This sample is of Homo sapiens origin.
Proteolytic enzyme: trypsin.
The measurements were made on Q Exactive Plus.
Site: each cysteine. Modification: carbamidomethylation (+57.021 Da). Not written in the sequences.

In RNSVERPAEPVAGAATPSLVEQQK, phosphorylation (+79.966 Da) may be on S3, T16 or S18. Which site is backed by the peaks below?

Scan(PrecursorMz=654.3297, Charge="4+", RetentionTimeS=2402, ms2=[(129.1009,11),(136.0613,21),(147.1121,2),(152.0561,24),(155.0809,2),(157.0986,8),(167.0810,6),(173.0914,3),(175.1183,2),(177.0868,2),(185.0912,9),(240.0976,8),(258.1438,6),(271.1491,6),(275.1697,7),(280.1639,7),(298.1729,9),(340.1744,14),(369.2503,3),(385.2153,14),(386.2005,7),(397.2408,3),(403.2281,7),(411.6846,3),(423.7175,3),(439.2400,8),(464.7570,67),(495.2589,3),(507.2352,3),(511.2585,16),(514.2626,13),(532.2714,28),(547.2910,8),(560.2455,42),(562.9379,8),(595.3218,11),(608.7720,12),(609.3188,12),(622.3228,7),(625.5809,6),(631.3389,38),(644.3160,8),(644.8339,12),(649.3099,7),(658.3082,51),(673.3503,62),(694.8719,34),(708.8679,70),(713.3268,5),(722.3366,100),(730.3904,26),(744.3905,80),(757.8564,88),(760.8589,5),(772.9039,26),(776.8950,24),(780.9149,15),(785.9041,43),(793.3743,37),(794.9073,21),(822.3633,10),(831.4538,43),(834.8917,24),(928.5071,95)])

Judged by b11^2 at 658.3082, b13^2 at 722.3366 and b14^2 at 757.8564, the fit is to S3 and not to T16. It is S3, and not S18, that fits b13^2 at 722.3366, b14^2 at 757.8564 and y8 at 928.5071. Modified at S3: RNS(+79.97)VERPAEPVAGAATPSLVEQQK.

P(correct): 99%
Ions assigned:
722.34: b13^2
928.51: y8
757.86: b14^2
744.39: b15-H3PO4^2
708.87: b14-H3PO4^2
464.76: y8^2
673.35: b13-H3PO4^2
658.31: b11^2
831.45: y7
560.25: b9^2
631.34: y5
793.37: b15^2
532.27: y4
834.89: b16-H2O^2
794.91: b16-H3PO4^2
511.26: b9-H3PO4^2
385.22: y3-H2O
340.17: b3-H3PO4
514.26: y4-H2O
608.77: b10^2
644.83: b12-H3PO4^2
609.32: b11-H3PO4^2
129.10: y1-H2O
822.36: b6
298.17: internal PSL
185.09: internal PS
562.94: b16^3
439.24: b4-H3PO4
403.23: y3
280.16: internal PSL-H2O
649.31: b11-H2O^2
386.20: y3-NH3
275.17: y2
271.15: b2
167.08: internal PS-H2O
258.14: y2-NH3
713.33: b13-H2O^2
397.24: internal PSLV
411.68: b6^2
173.09: internal AT
147.11: y1
155.08: internal AT-H2O